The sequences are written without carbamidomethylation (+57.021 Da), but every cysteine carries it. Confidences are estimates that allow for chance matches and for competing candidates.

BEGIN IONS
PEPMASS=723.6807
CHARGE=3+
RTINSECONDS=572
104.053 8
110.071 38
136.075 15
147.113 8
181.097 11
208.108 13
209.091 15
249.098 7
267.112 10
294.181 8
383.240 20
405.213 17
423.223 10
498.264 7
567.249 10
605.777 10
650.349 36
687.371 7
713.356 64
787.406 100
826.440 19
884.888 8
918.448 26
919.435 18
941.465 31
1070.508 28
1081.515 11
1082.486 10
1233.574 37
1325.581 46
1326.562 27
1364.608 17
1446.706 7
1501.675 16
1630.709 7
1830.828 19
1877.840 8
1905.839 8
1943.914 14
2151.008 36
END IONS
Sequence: QPLTVEHMYEDISQDHVK
P(correct): 99%
Modifications: none
Molecular formula: C94H145N25O32S
Monoisotopic mass: 2168.0208 Da
Bond coverage: 13 of 17
Residues whose order the peaks leave open: Q1-P2, T4-V5, S13-Q14, H16-V17
Fragment matches: 147.113 -> y1, 383.240 -> y3, 498.264 -> y4, 713.356 -> y6, 826.440 -> y7, 941.465 -> y8, 1070.508 -> y9, 1233.574 -> y10, 1364.608 -> y11, 1501.675 -> y12, 1630.709 -> y13, 1830.828 -> y15, 1943.914 -> y16, 405.213 -> y7-NH3 2+, 208.108 -> b2-H2O, 209.091 -> b2-NH3, 423.223 -> b4-NH3, 650.349 -> b6-H2O, 787.406 -> b7-H2O, 918.448 -> b8-H2O, 919.435 -> b8-NH3, 1081.515 -> b9-H2O, 1082.486 -> b9-NH3, 605.777 -> b10-H2O 2+, 1325.581 -> b11-H2O, 1326.562 -> b11-NH3, 884.888 -> b15-H2O 2+, 1905.839 -> b16-H2O, 104.053 -> imm(M), 110.071 -> imm(H), 136.075 -> imm(Y)

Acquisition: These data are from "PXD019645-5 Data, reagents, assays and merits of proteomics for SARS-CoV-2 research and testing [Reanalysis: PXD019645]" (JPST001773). Enzyme used for proteolysis: trypsin. Run on Orbitrap Fusion Lumos.